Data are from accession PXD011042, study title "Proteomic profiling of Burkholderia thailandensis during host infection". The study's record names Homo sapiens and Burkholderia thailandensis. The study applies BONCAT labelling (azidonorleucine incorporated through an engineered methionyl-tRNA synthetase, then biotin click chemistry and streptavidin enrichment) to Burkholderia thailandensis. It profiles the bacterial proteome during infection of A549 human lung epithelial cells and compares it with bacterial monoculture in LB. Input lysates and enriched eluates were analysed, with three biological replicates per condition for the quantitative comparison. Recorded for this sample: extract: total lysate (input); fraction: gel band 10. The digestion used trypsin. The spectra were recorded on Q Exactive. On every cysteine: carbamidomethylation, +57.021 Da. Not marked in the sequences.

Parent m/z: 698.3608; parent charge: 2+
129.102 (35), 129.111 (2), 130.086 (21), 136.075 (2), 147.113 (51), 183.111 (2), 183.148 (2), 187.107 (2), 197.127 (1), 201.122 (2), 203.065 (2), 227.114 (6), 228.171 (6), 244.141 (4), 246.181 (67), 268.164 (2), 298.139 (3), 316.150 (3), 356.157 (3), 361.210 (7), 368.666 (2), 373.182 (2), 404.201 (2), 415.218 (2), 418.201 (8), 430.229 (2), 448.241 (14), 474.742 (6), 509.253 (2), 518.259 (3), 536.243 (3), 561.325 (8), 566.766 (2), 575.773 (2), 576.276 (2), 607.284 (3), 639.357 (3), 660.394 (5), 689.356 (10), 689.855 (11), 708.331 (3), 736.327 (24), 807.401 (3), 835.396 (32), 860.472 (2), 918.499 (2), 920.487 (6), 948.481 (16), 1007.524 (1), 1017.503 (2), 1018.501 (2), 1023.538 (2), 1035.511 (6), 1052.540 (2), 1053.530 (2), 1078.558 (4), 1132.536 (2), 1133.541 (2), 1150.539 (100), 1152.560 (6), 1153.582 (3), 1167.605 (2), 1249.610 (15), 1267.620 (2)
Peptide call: SREYAEVLSDVK
Chance of being right: 99%
Modified residues: none | Calculated monoisotopic mass: 1394.7042 Da | Mass error: +2.1 ppm | Bonds covered: 10 of 11 | Species: Burkholderia thailandensis
Explained peaks:
129.102: y1-H2O
130.086: y1-NH3
136.075: immonium Y
147.113: y1
183.111: LS-H2O internal
201.122: LS internal
203.065: SD internal
227.114: b2-NH3
228.171: y2-H2O
244.141: b2
246.181: y2
298.139: LSD-H2O internal
316.150: LSD internal
356.157: b3-NH3
361.210: y3
368.666: b6++
373.182: b3
415.218: VLSD internal
418.201: b7++
430.229: y4-H2O
448.241: y4
474.742: b8++
509.253: b9-H2O++
518.259: b9++
536.243: b4
561.325: y5
566.766: b10-H2O++
575.773: b10++
576.276: b10++ iso1
607.284: b5
660.394: y6
689.356: precursor-H2O++
689.855: precursor-H2O++ iso1
708.331: a6
736.327: b6
807.401: a7
835.396: b7
860.472: y8
920.487: a8
948.481: b8
1017.503: b9-H2O
1023.538: y9
1035.511: b9
1132.536: b10-H2O
1133.541: b10-H2O iso1
1150.539: b10
1249.610: b11